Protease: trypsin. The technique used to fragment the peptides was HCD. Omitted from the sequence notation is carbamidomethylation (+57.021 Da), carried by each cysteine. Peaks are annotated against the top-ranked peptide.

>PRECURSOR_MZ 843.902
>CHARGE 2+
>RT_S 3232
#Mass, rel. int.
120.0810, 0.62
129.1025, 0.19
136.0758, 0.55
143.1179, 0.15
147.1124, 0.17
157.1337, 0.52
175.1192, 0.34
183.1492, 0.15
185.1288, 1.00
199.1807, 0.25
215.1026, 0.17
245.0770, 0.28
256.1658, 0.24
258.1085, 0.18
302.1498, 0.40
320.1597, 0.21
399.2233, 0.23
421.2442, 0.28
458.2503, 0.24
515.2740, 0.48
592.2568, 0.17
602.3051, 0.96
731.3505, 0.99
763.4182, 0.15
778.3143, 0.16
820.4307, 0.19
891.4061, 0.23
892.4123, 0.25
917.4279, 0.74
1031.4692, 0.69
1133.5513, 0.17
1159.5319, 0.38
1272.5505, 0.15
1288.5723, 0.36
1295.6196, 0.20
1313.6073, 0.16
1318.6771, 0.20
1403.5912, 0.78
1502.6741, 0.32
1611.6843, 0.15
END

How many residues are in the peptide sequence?
The peptide has 14 residues.

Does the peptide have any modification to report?
No, nothing to report.

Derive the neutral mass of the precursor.
Mass (neutral) 1685.789 Da, computed as (m/z − 1.00728) × 2.

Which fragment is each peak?
a2 = 157.13; y1 = 175.12; b2 = 185.13; internal VD = 215.10; internal DE = 245.08; internal EQ = 258.11; b4 = 399.22; y3 = 458.25; y4 = 515.27; y5 = 602.31; y6 = 731.35; y7 = 917.43; y8 = 1031.47; y9 = 1159.53; y10 = 1288.57; y11 = 1403.59; y12 = 1502.67

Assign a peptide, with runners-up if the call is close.
LAVDEQNWESGPWR (99%)

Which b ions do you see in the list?
b2 and b4.